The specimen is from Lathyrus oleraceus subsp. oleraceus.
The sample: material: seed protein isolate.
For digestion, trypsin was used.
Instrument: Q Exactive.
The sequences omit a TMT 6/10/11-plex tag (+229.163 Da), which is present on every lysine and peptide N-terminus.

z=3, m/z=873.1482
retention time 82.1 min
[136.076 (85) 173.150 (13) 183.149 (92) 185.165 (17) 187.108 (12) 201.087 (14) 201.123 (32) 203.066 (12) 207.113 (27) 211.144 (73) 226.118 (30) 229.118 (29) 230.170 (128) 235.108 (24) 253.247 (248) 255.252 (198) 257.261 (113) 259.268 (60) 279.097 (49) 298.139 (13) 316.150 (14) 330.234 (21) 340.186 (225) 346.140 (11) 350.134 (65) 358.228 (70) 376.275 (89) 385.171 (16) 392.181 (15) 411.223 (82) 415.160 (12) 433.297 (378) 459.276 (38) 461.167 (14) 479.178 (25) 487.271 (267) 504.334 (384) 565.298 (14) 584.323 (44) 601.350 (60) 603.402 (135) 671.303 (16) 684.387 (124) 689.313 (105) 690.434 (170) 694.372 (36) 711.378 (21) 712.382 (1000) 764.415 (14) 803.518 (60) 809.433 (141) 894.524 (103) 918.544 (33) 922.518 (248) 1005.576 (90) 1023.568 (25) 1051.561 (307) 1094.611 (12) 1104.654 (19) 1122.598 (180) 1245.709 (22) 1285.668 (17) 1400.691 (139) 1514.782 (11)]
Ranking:
  QEPQPLEAYDLVSDLSVAGK | 0.90
PTMs: only the fixed ones; Elemental formula: C111[13C]8H191N25[15N]2O38; Calculated mass: 2616.4052 Da; Cleavages seen: 19 of 19; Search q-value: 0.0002; Organism: Pisum sativum; Measured neutral mass: 2616.423 Da; Order not shown by the fragments: none
Interpreted peaks: 376.275: y1, 433.297: y2, 504.334: y3, 603.402: y4, 690.434: y5, 803.518: y6, 918.544: y7, 1005.576: y8, 1104.654: y9, 358.228: b1, 487.271: b2, 584.323: b3, 712.382: b4, 809.433: b5, 922.518: b6, 1051.561: b7, 1122.598: b8, 1285.668: b9, 1400.691: b10, 694.372: b4-H2O, 330.234: a1, 459.276: a2, 684.387: a4, 894.524: a6, 1023.568: a7, 183.149: PL-CO internal, 187.108: VS internal, 201.087: EA internal, 201.123: LS internal, 203.066: SD internal, 207.113: AY-CO internal, 211.144: PL internal, 226.118: PQ internal, 229.118: DL internal, 235.108: AY internal, 279.097: YD internal, 298.139: SDL-H2O internal, 316.150: SDL internal, 340.186: PLE internal, 350.134: AYD internal, 392.181: YDL internal, 411.223: PLEA internal, 479.178: EAYD internal, 565.298: PQPLE internal, 689.313: PLEAYD internal, 136.076: imm(Y), 230.170: cleaved tag